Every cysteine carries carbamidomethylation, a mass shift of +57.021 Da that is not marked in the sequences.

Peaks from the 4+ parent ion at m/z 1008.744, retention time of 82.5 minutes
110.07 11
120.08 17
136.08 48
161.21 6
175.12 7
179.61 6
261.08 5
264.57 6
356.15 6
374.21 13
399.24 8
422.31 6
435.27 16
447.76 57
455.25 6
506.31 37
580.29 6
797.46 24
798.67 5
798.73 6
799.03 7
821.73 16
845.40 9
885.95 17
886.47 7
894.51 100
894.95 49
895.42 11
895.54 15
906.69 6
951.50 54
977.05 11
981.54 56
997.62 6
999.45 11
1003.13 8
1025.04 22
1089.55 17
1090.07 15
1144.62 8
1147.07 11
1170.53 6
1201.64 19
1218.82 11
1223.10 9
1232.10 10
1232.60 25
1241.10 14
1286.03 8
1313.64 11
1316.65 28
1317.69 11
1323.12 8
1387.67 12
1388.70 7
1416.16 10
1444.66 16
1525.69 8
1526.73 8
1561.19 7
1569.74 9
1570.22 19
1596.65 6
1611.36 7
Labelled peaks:
  175.12 y1 +R
  374.21 y3 +AQ
  797.46 y7
  399.24 y7^2+
  894.51 y8 +P
  447.76 y8^2+
  981.54 y9 +S
  1144.62 y10 +Y
  1201.64 y11 +G
  1316.65 y12 +D
  435.27 b4
  506.31 b5 +A
  894.95 b16^2+
  951.50 b17^2+ +L
  1025.04 b18^2+ +F
  1089.55 b19^2+ +E
  1147.07 b20^2+ +D
  798.73 b21^3+ +T
  1241.10 b22^2+ +S
  1525.69 b27^2+
  885.95 b16-H2O^2+
  1232.10 b22-H2O^2+
  1232.60 b22-NH3^2+
  1313.64 b23-H2O^2+
  110.07 imm. H
  120.08 imm. F
  136.08 imm. Y
Sequence: ALIHAPPQRPQDDYSVLFEDTSYADGYSPPLNVAQR with an M+1 precursor [highly likely, 90%]
Mods: none
Calculated monoisotopic mass: 4029.9497 Da
Bond coverage: 17 of 35
Protein match: SAGA-associated factor 29 (SGF29, Q96ES7)
Residues: 247-282
Organism: Homo sapiens

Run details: This one is from Homo sapiens. The proteins underwent trypsin digestion. The data were collected using HCD fragmentation.